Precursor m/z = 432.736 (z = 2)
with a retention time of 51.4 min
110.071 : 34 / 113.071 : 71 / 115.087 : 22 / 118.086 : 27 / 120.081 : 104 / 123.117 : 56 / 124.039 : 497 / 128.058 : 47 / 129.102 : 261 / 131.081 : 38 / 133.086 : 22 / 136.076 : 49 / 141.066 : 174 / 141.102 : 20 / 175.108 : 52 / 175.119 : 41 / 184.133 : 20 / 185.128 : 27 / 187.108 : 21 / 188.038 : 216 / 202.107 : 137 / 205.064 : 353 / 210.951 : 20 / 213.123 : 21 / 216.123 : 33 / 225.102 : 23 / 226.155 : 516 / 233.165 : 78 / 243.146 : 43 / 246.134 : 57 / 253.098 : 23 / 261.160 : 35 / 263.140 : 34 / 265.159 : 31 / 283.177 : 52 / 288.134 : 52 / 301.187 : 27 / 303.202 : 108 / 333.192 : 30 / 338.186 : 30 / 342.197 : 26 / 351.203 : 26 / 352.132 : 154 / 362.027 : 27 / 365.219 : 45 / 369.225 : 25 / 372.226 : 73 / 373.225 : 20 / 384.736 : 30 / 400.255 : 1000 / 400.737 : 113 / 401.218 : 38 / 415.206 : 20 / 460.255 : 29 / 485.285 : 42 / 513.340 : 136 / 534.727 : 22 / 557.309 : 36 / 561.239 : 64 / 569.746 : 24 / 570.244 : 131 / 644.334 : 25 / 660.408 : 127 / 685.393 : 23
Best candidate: GM[Oxidation]FIPKGV
Reliability: 99%
Mods: oxidation on M2
Chemical formula: C40H65N9O10S
Calculated mass: 863.4575 Da
Bond coverage: 6 of 7
Precursor neutral mass: 863.457 Da
Order not fixed by the main ion series: G1-M2
Assignments:
y(4): 400.255
b(2): 205.064
b(2)-CH4SO: 141.066
b(3): 352.132
y(5): 513.340
y(6): 660.408
parent-CH4SO(2+): 400.737
y(3): 303.202
immonium F: 120.081
b(3)-CH4SO: 288.134
y(2): 175.108
int(PKG): 283.177
b(4)-CH4SO: 401.218
y(1): 118.086

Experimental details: Origin (species): Homo sapiens. Sample details: extract: HLA-I bound peptides (immunoprecipitation). The peptides were measured without protease digestion. Fragmentation was carried out by HCD, with Orbitrap Fusion Lumos as the instrument.